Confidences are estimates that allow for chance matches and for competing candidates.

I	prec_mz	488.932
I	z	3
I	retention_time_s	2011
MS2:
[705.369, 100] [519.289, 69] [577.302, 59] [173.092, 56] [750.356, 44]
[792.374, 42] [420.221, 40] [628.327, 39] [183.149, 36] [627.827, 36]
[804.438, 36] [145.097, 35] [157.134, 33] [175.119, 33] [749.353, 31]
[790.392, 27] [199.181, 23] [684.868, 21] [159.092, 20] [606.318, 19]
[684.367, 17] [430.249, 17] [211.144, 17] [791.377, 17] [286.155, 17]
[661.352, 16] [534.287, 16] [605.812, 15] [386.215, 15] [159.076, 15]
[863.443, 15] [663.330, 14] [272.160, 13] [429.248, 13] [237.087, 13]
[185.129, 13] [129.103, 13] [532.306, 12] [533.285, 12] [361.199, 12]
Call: PLTPEEAIGRPER
Confidence: 0.85
Competing matches: another sequence or form (0.15)
Modifications: none; Chemical formula: C63H105N19O21; Explained intensity: 24%; Order taken from the database: P4-E12
Fragment annotation:
175.119 y1
183.149 a2
211.144 b2
577.302 y10²⁺
627.827 y11²⁺
628.327 y11²⁺ M+1
684.367 y12²⁺
684.868 y12²⁺ M+1

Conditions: The sample originates from Moorella thermoacetica ATCC 39073. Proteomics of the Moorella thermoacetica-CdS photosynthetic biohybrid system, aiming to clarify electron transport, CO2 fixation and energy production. The sample: strain: ATCC 39073. The digesting enzyme was trypsin. Instrument: Orbitrap Fusion Lumos; fragmentation: HCD.